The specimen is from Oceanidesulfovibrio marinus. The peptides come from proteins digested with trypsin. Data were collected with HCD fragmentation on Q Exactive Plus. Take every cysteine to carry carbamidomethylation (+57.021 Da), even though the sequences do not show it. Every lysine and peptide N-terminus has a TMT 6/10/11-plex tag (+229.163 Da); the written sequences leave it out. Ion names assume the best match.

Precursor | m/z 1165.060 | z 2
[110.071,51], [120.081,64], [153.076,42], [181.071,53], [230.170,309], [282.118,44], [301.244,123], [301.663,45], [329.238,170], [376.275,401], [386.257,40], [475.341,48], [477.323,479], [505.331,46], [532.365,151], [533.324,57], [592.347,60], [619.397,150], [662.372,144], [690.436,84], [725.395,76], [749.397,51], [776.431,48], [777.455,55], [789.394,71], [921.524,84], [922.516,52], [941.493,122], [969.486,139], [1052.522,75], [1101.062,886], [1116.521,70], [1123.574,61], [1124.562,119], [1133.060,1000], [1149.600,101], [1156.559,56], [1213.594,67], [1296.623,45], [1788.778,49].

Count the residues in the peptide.
16 amino acid residues.

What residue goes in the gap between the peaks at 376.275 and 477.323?
The peaks are 101.048 apart, matching threonine (T) with residue mass 101.048.

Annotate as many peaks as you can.
y1 376.275 | y2 477.323 | y3 592.347 | b1 329.238 | b2 386.257 | b3 533.324 | b4 662.372 | b5 749.397 | b7 969.486 | b8 1116.521 | b9 1213.594 | y5-CH4SO 776.431 | y8-CH4SO 1149.600 | y9-CH4SO 1296.623 | b8-CH4SO 1052.522 | a1 301.244 | a3 505.331 | a7 941.493 | p-CH4SO²⁺ 1133.060 | p-NH3²⁺ 1156.559 | imm F 120.081 | tag ion 230.170

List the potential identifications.
VGFESGYM(ox)PFEM(ox)TDTK
Conf.: confident

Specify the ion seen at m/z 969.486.
It is b7 at m/z 969.486: the first 7 residues (VGFESGY), charge 1+.